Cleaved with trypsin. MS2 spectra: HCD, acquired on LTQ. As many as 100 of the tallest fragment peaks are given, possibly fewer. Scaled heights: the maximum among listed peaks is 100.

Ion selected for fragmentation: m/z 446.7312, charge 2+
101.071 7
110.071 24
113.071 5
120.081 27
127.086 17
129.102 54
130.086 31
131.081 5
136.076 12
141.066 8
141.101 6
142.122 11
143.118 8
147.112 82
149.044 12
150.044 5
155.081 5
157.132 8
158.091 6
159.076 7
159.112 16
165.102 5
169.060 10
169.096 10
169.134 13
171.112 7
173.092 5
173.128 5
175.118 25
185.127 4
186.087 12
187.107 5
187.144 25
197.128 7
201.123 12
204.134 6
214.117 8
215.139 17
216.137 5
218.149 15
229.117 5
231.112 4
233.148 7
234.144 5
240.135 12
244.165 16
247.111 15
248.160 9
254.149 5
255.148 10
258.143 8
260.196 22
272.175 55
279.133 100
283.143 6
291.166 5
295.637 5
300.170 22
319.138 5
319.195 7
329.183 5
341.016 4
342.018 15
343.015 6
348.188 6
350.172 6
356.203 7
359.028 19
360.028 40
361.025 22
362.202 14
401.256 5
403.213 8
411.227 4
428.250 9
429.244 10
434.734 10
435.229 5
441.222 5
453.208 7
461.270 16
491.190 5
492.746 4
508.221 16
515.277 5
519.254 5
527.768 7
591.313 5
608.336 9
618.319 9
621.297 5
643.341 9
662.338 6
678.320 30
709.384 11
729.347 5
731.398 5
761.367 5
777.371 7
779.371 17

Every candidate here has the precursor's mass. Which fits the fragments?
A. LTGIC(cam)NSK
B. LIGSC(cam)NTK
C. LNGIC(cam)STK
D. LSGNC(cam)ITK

A fits best. Count the b and y ions that match: 8 for A, 4 for B, 3 for C and 5 for D.

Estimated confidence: high
Assigned peaks: {"y1-18": 129.102, "y1-17": 130.086, "y1": 147.112, "a2": 187.144, "b2-18": 197.128, "b2": 215.139, "y2-18": 216.137, "y2": 234.144, "a3": 244.165, "b3-18": 254.149, "y3": 348.188, "y4-17": 491.190, "y4": 508.221, "y5": 621.297, "y6": 678.320, "y7-18": 761.367, "y7": 779.371}